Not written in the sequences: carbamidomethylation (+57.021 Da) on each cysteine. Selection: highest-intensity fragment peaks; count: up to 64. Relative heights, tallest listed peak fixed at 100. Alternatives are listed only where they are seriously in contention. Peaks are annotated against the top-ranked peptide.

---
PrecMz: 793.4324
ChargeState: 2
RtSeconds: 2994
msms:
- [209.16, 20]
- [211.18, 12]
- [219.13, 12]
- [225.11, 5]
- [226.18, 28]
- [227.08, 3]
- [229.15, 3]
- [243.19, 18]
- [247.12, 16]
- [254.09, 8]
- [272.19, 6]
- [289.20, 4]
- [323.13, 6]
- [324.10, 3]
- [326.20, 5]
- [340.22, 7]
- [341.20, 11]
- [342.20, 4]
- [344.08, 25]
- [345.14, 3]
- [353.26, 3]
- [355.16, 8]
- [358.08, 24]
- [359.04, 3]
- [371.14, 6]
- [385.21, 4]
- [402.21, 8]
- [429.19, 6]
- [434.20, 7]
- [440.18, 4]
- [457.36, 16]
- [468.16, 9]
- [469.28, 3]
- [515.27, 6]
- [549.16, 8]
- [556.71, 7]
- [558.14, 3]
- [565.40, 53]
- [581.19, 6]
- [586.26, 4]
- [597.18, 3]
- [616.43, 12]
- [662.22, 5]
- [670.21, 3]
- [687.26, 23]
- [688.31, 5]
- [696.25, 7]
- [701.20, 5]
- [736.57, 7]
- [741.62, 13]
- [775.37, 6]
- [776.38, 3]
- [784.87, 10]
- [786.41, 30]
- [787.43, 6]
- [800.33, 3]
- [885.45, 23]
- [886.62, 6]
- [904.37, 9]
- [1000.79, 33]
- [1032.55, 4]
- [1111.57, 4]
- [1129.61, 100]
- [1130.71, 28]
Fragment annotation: b2-H2O 225.11, b2-NH3 226.18, b2 243.19, y2-NH3 272.19, y2 289.20, b3-H2O 340.22, b3-NH3 341.20, b3 358.08, b3 M+1 359.04, y3 402.21, a4 429.19, b4-NH3 440.18, b4 457.36, y4 515.27, a5 558.14, y10 2+ 565.40, b5 586.26, y5 616.43, y6 687.26, y6 M+1 688.31, b6 701.20, y13 2+ 736.57, y7 786.41, y7 M+1 787.43, b7 800.33, y8 885.45, y8 M+1 886.62, y9 1000.79, y10-H2O 1111.57, y10 1129.61, y10 M+1 1130.71
Ranking:
1. NKDVEDVVATILNR | 99%
Modifications: none
Formula: C67H116N20O24
Source protein: Fructose-1,6-bisphosphatase class 2 (glpX, Q03224)
Position in protein: 151-164
Protein's organism: Bacillus subtilis
Neutral mass: 1584.850 Da
Stretches of unproven order: N13-R14

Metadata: The biological source of the sample is Bacillus subtilis subsp. subtilis NCIB 3610 = ATCC 6051 = DSM 10. Experimental condition: strain: NCIB 3610; material: pellicle biofilm cells; time: 28 h. Enzymatic digestion was performed using trypsin. Dissociation method: HCD. Fragments were measured at unit resolution, so match them within 0.5 m/z.